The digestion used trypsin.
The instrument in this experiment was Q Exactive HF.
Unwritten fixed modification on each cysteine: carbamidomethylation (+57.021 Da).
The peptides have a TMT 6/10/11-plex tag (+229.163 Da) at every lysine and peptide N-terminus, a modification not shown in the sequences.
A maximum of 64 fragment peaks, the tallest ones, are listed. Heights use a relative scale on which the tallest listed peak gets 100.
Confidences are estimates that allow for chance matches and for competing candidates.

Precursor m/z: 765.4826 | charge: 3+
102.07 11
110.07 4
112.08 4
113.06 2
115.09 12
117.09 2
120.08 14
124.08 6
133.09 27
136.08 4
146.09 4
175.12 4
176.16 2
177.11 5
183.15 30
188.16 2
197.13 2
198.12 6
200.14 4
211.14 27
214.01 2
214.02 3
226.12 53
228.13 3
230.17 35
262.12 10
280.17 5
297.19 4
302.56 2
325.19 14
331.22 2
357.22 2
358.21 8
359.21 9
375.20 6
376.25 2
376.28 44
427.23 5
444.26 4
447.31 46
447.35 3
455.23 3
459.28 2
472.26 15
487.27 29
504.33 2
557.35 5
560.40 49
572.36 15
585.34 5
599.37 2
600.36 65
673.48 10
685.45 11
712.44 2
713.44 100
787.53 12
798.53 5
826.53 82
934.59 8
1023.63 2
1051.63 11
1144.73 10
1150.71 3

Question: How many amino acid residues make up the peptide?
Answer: A total of 16 residues.

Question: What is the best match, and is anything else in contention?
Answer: EQLIIPQVPLFNILAK
Confidence: almost certain

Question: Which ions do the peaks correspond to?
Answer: 376.28 (y1); 447.31 (y2); 560.40 (y3); 673.48 (y4); 787.53 (y5); 934.59 (y6); 1144.73 (y8); 359.21 (b1); 487.27 (b2); 600.36 (b3); 713.44 (b4); 826.53 (b5); 1051.63 (b7); 1150.71 (b8); 331.22 (a1); 459.28 (a2); 572.36 (a3); 685.45 (a4); 798.53 (a5); 183.15 (internal-IP-CO); 197.13 (internal-VP); 198.12 (internal-PQ-CO); 200.14 (internal-QV-CO); 211.14 (internal-IP); 226.12 (internal-PQ); 228.13 (internal-QV); 262.12 (internal-FN); 325.19 (internal-PQV); 358.21 (internal-PLF); 375.20 (internal-LFN); 472.26 (internal-PLFN); 585.34 (internal-PLFNI); 120.08 (imm F); 230.17 (cleaved tag)

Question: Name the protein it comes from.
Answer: Ubiquitin carboxyl-terminal hydrolase 39 (Usp39, Q3TIX9), residues 405 to 420.

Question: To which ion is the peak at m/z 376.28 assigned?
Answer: m/z 376.28 = y1; the last residue (K), charge 1+.

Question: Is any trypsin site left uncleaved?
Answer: There are none.